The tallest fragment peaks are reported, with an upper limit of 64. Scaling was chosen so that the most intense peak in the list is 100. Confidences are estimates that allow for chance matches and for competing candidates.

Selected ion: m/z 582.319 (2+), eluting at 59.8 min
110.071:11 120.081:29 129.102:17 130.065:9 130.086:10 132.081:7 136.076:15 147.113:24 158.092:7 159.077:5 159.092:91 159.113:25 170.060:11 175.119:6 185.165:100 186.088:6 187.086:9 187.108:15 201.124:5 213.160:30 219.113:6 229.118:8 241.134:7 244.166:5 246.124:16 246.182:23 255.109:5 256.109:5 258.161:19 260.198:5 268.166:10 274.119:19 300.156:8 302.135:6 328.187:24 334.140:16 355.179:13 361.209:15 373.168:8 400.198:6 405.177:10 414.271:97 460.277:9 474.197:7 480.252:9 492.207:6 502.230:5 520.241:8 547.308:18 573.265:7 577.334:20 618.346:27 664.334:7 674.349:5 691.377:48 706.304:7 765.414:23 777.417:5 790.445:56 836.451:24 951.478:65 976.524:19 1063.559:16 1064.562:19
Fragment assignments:
m/z 147.113: y1+
m/z 246.182: y2+
m/z 361.209: y3+
m/z 460.277: y4+
m/z 547.308: y5+
m/z 618.346: y6+
m/z 765.414: y7+
m/z 836.451: y8+
m/z 951.478: y9+
m/z 1064.562: y10+
m/z 213.160: b2+
m/z 328.187: b3+
m/z 129.102: y1-H2O+
m/z 130.086: y1-NH3+
m/z 185.165: a2+
m/z 300.156: internal LDA
m/z 302.135: internal SVD
m/z 334.140: internal DAF
m/z 405.177: internal DAFA
m/z 120.081: immonium F
Proposed sequence: VLDAFASVDVK
Estimated confidence: secure, 99%
PTMs: none | Calculated monoisotopic mass: 1162.6234 Da | Intensity explained: 42%

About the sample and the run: This one is from Dehalobacter restrictus. Enzymatic digestion was performed using trypsin. Spectra were acquired by HCD fragmentation; the instrument was Orbitrap Exploris 480.